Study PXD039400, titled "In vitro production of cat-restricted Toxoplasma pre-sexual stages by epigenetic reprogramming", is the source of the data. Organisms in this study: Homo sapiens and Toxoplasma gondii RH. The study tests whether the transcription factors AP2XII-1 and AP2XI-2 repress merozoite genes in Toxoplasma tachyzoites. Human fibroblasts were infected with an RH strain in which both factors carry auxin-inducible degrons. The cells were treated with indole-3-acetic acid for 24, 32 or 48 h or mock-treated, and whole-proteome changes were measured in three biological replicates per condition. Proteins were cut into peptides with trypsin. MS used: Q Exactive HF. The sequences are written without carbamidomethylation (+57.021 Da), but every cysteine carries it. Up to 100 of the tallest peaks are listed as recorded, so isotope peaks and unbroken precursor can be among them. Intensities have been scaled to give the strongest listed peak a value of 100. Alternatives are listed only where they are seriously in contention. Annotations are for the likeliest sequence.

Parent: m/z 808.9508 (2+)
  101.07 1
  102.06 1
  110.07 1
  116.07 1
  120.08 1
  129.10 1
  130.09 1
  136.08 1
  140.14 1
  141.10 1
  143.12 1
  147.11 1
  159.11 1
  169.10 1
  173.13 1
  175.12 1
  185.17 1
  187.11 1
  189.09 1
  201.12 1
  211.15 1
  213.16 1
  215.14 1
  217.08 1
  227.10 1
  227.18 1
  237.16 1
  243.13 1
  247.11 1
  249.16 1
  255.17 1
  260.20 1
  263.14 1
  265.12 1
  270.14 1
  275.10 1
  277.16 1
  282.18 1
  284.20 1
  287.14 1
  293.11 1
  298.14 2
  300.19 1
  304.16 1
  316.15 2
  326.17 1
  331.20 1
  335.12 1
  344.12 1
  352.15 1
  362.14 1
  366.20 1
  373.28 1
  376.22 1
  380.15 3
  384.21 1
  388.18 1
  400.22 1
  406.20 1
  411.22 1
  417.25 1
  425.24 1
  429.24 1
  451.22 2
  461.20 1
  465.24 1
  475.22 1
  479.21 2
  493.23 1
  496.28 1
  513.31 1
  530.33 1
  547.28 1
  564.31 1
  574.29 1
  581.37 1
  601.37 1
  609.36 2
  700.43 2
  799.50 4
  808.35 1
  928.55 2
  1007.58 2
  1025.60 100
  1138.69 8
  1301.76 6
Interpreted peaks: [(175.12, "y1"), (304.16, "y2"), (417.25, "y3"), (530.33, "y4"), (601.37, "y5"), (700.43, "y6"), (799.50, "y7"), (928.55, "y8"), (1025.60, "y9"), (513.31, "y9^2"), (1138.69, "y10"), (1301.76, "y11"), (187.11, "b2"), (316.15, "b3"), (479.21, "b4"), (287.14, "y2-17"), (400.22, "y3-17"), (1007.58, "y9-18"), (169.10, "b2-18"), (298.14, "b3-18"), (461.20, "b4-18"), (574.29, "b5-18"), (159.11, "a2"), (451.22, "a4"), (189.09, "internal SE-28"), (211.15, "internal IP"), (215.14, "internal IE-28"), (217.08, "internal SE"), (227.10, "internal PE"), (227.18, "internal LI"), (243.13, "internal IE"), (249.16, "internal YI-28"), (265.12, "internal EY-28"), (275.10, "internal EY-18"), (277.16, "internal YI"), (284.20, "internal VAL"), (293.11, "internal EY"), (326.17, "internal PEV"), (362.14, "internal SEY-18"), (380.15, "internal SEY"), (388.18, "internal EYI-18"), (406.20, "internal EYI"), (425.24, "internal PEVV"), (493.23, "internal SEYI"), (496.28, "internal PEVVA"), (609.36, "internal PEVVAL"), (102.06, "imm(E)"), (136.08, "imm(Y)")]
Interpretation: VSEYIPEVVALIER (confidence 99%)
Modifications: none
Formula: C74H121N17O23
Calculated monoisotopic mass: 1615.8821 Da
Intensity explained: 96%
Bond coverage: 12 of 13
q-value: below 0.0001
Stretches of unproven order: V1-S2